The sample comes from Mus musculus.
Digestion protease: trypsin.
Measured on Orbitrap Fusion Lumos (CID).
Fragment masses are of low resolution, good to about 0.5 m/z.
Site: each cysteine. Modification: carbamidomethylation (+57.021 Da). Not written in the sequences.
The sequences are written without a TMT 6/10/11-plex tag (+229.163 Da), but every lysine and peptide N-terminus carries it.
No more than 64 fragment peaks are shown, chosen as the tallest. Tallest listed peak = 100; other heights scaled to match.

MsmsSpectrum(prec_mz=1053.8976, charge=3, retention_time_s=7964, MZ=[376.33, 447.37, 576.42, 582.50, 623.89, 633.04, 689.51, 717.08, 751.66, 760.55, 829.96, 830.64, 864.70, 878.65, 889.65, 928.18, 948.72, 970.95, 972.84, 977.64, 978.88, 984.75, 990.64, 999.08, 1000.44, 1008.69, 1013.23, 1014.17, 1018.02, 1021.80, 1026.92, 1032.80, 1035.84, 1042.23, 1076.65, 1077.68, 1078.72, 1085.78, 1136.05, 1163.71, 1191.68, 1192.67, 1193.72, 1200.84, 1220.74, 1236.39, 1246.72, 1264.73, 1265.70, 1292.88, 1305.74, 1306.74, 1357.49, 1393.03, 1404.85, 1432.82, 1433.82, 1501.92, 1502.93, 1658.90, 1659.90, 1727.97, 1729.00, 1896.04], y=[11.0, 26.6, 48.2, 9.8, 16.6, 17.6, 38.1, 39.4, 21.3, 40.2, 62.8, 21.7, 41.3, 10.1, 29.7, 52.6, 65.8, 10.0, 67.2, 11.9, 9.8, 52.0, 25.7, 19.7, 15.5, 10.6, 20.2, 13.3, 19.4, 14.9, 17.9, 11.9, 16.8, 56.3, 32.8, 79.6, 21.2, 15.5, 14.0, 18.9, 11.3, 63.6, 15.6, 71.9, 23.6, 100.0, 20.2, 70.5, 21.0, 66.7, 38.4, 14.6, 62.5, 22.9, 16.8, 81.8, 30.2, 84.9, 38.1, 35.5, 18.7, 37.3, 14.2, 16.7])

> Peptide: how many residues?
Residue count: 26.

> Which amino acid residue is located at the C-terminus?
Lysine, written K.

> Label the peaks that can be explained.
y1 at 376.33 | y2 at 447.37 | y3 at 576.42 | y4 at 689.51 | y5 at 760.55 | y6 at 889.65 | y7 at 990.64 | y8 at 1077.68 | y9 at 1192.67 | y10 at 1305.74 | y11 at 1404.85 | y12 at 1501.92 | y12 2+ at 751.66 | y14 at 1727.97 | y14 2+ at 864.70 | y16 at 1896.04 | y16 2+ at 948.72 | y17 2+ at 999.08 | b7 at 977.64 | b8 at 1076.65 | b9 at 1163.71 | b9 2+ at 582.50 | b10 at 1264.73 | b10 2+ at 633.04 | b12 at 1432.82 | b12 2+ at 717.08 | b14 at 1658.90 | b14 2+ at 829.96 | b15 2+ at 878.65 | b16 2+ at 928.18 | b17 2+ at 984.75 | b18 2+ at 1042.23 | b19 2+ at 1085.78 | b20 2+ at 1136.05 | b21 2+ at 1200.84 | b22 2+ at 1236.39 | b23 2+ at 1292.88 | b24 2+ at 1357.49 | b25 2+ at 1393.03 | b10-H2O at 1246.72 | b21-H2O 2+ at 1191.68 | y8 iso1 at 1078.72 | y9 iso1 at 1193.72 | b10 iso1 at 1265.70 | y10 iso1 at 1306.74 | b12 iso1 at 1433.82 | y12 iso1 at 1502.93 | b14 iso1 at 1659.90 | y14 iso1 at 1729.00

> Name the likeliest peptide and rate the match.
RSSTSQTVSTPAPEPVIDSTEAIEAK
Match confidence: 99%

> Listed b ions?
b7, b8, b9, b10, b12, b14, b15, b16, b17, b18, b19, b20, b21, b22, b23, b24 and b25.

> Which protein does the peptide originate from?
Nucleoprotein TPR (Tpr, F6ZDS4), residues 718 to 743.